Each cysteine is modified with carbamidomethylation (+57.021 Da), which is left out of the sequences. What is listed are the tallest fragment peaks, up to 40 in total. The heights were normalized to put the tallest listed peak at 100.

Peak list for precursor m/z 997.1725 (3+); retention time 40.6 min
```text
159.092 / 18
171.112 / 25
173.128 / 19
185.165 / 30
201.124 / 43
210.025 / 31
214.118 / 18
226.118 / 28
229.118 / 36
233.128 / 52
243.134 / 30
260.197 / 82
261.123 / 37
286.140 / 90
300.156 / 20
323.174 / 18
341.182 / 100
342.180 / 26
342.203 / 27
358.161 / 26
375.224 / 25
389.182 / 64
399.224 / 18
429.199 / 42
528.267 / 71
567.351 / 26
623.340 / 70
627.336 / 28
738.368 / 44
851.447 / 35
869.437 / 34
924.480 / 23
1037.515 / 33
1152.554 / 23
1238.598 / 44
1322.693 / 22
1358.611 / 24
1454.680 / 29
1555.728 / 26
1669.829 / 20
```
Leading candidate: VADLEVNQPDKILTTNSNGELDFTDIK 0.99
Chemical formula: C129H209N33O48
Calculated mass: 2988.4928 Da
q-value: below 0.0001
Organism: Flavobacterium johnsoniae
Measured neutral mass: 2988.496 Da
Annotated peaks:
171.112 → b2
201.124 → int DL-CO
214.118 → int VN
226.118 → int QP
229.118 → int DL
243.134 → int LE
260.197 → y2
286.140 → b3
300.156 → int ADL
341.182 → int PDK
342.180 → int VNQ
342.203 → int LEV
358.161 → int DLE
375.224 → y3
399.224 → b4
429.199 → int ADLE
528.267 → b5
567.351 → int PDKIL
623.340 → y5
627.336 → b6
738.368 → y6
851.447 → y7
869.437 → b8
1037.515 → y9
1238.598 → y11
1322.693 → b12

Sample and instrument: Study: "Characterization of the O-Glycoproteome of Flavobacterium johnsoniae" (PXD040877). The origin of the sample is Flavobacterium johnsoniae UW101. Enzyme: trypsin. Spectra from Orbitrap Fusion Lumos.